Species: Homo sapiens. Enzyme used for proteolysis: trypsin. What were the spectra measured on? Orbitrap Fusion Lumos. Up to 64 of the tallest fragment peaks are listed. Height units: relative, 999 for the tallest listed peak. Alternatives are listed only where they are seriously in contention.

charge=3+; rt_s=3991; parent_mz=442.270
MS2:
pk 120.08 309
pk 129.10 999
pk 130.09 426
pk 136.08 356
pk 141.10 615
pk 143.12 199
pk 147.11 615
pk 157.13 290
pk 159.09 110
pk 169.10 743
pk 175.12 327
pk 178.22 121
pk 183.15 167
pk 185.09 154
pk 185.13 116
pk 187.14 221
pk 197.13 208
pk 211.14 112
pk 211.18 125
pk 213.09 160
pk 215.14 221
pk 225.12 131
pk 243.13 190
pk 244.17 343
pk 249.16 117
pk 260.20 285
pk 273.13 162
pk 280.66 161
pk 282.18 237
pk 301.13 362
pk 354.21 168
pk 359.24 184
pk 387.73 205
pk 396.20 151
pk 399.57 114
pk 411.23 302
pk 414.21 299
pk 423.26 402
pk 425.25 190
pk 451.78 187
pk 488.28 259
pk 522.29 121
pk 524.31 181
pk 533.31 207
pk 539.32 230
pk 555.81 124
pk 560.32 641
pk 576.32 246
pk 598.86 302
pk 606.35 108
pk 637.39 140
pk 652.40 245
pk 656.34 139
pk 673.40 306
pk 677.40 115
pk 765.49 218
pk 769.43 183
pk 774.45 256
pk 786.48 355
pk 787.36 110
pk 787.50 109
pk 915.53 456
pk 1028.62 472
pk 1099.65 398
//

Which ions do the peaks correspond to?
{"y1-H2O": 129.10, "y1-NH3": 130.09, "imm(Y)": 136.08, "internal PA-CO": 141.10, "y1": 147.11, "internal AL-CO": 157.13, "internal PA": 169.10, "internal AL": 185.13, "b4-NH3 2+": 197.13, "internal LE-CO": 215.14, "internal LE-H2O": 225.12, "internal LE": 243.13, "y2": 260.20, "internal HY-CO": 273.13, "y4 2+": 280.66, "internal PAL": 282.18, "internal HY": 301.13, "y10 3+": 399.57, "internal PALE": 411.23, "internal LHY": 414.21, "y3": 423.26, "b8 2+": 451.78, "b5-NH3": 522.29, "internal PALEL": 524.31, "b9 2+": 533.31, "b5": 539.32, "y4": 560.32, "y10 2+": 598.86, "internal PALELL": 637.39, "b6": 652.40, "y5": 673.40, "b7": 765.49, "y6": 786.48, "y7": 915.53, "y8": 1028.62, "y9": 1099.65}

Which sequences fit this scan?
KPALELLHYLK (0.99)